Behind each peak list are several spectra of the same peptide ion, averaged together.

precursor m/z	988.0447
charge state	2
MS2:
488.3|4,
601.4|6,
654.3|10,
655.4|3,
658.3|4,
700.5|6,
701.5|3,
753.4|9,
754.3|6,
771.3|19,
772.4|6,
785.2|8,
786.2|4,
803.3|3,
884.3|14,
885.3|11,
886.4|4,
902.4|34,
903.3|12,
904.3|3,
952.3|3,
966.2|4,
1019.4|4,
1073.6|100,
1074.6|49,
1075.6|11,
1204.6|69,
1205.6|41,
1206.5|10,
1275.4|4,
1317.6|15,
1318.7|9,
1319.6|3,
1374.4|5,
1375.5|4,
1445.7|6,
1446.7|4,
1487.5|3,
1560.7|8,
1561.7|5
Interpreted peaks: y4 488.3, y5 601.4, y6 700.5, y9 1073.6, y10 1204.6, y11 1317.6, y12 1445.7, y13 1560.7, b6 658.3, b7 771.3, b8 902.4, b11 1275.4, b13 1487.5, b7-H2O 753.4, b8-H2O 884.3, y6+i 701.5, b7+i 772.4, b8+i 903.3, y9+i 1074.6, y10+i 1205.6, y11+i 1318.7, y12+i 1446.7, y13+i 1561.7
Putative IDs:
1. VSEVDQLMPYLVLDILK: secure
Modifications: none
Matched intensity: 82%
Order not fixed by the main ion series: V1-V4, P9-L11, D14-K17

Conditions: The analysed material came from Rattus norvegicus. Tandem mass spectra were obtained by CID. Fragment masses are of low resolution, good to about 0.5 m/z.